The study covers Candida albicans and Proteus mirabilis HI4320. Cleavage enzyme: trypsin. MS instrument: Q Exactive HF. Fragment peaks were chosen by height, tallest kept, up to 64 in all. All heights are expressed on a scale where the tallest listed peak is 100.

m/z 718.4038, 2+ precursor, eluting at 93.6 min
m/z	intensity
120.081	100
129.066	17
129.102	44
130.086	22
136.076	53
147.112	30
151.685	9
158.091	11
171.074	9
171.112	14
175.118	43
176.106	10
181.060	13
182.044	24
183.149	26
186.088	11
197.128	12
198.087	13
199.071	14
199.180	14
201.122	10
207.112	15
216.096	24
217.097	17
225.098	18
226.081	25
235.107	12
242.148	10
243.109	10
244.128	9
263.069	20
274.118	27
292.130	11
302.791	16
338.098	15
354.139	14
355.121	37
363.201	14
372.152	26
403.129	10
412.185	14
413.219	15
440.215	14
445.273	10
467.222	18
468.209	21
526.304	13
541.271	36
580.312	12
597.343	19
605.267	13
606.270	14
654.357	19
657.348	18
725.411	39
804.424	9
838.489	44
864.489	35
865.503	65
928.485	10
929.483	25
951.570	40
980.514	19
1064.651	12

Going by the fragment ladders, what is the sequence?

The precursor sits at m/z 718.4038 with charge 2+, so the neutral mass is 1434.793 Da.

y series, reading in from the C-terminus, initial value water plus a proton (19.018):
y1 175.118: +156.100 = R
y3 413.219: +238.101 = a gap that fits H + T (order open)
y4 526.304: +113.085 = L/I
y5 597.343: +71.039 = A
y6 725.411: +128.068 = Q
y7 838.489: +113.078 = L/I
y8 951.570: +113.081 = L/I
y9 1064.651: +113.081 = L/I
Remainder from the last y ion to MH+: 371.15 = a gap (residues unknown)

In the b series, reading runs from the N-terminus and begins at a proton (1.007):
b2 243.109: +242.102 = a gap that fits N + Q (order open)
b3 372.152: +129.043 = E

These singly charged ions give only part of the sequence: <gap 242.102>ELLLQAL<gap 238.101>R. Read L as L or I.

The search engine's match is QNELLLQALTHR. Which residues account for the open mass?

QN weighs 242.102, for the gap of 242.102.
TH weighs 238.107, for the gap of 238.101.
The peptide's calculated mass is 1434.794 Da.

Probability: 0.99
Assignments:
175.118 → y1
413.219 → y3
526.304 → y4
597.343 → y5
725.411 → y6
363.201 → y6^2
838.489 → y7
951.570 → y8
1064.651 → y9
243.109 → b2
372.152 → b3
158.091 → y1-17
225.098 → b2-18
226.081 → b2-17
354.139 → b3-18
355.121 → b3-17
467.222 → b4-18
468.209 → b4-17
580.312 → b5-18